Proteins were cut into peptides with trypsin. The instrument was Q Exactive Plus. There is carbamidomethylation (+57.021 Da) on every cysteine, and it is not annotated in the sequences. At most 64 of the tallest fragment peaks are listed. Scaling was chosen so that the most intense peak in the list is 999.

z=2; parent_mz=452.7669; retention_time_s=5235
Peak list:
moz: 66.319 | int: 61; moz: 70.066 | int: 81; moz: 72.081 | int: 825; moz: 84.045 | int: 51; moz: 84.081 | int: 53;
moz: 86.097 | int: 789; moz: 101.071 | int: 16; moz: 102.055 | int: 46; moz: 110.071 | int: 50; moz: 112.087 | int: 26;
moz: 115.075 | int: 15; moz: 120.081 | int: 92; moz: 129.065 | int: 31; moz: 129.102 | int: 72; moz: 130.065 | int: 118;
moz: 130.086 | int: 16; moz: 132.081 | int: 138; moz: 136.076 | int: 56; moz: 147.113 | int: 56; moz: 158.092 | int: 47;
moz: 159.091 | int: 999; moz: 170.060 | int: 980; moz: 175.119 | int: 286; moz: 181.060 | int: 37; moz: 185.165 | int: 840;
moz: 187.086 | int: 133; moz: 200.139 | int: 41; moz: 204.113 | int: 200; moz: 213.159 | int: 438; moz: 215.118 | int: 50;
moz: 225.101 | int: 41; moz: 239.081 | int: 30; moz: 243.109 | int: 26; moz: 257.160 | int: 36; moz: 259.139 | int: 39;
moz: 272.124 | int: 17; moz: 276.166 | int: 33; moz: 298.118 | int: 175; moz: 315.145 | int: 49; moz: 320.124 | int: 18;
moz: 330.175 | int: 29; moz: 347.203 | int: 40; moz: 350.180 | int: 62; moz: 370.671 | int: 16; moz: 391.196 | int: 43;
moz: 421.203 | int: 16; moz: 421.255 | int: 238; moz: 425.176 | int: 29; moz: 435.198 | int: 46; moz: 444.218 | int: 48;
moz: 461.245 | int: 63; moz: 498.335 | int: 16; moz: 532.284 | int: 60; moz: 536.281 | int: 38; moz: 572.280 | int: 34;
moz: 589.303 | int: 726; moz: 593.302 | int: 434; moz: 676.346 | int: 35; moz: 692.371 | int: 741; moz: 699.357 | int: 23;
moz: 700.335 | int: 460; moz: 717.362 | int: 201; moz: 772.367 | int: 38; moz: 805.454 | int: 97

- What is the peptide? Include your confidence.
  VLVGDFVR (confident)

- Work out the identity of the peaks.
  V immonium 72.081; L/I immonium 86.097; R-NH3 immonium 112.087; F immonium 120.081; y1-NH3 158.092; y1 175.119; a2 185.165; b2 213.159; y2-NH3 257.160; VGD internal 272.124; GDF internal 320.124; y3 421.255; y4 536.281; y5 593.302; y6 692.371; y7 805.454

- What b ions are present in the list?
  b2.

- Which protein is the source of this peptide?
  Protein mono-ADP-ribosyltransferase PARP12 (Parp12, Q8BZ20), residues 632 to 639.